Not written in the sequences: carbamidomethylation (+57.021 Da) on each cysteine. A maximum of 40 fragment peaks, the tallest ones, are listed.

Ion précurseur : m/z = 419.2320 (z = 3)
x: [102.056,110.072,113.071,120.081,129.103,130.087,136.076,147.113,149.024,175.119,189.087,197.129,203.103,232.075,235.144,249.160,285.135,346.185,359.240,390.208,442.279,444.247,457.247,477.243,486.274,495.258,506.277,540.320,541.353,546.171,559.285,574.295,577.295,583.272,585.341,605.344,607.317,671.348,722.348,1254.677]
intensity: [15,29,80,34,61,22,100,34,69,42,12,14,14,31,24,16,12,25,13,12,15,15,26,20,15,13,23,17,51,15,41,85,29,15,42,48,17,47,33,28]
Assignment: KPPYVPPSTGGR
Assignment confidence: 0.99
Share of listed intensity explained: 31% | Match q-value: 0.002 | Organism: Trypanosoma brucei
Peak identities: 136.076 = imm(Y); 574.295 = y6; 671.348 = y7; 585.341 = b5; 175.119 = y1; 457.247 = int(PPYV); 477.243 = y5; 486.274 = b4; 390.208 = y4

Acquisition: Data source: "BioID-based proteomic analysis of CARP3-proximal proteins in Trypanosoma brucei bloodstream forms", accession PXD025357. The sample derives from Trypanosoma brucei. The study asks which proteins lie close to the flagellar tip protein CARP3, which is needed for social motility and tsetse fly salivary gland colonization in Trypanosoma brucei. The sample: material: cells; time: bloodstream form. Protease: trypsin. Data were collected on Q Exactive. These are deconvoluted peaks, so an ion of higher charge, the precursor included, can appear at its 1+ m/z.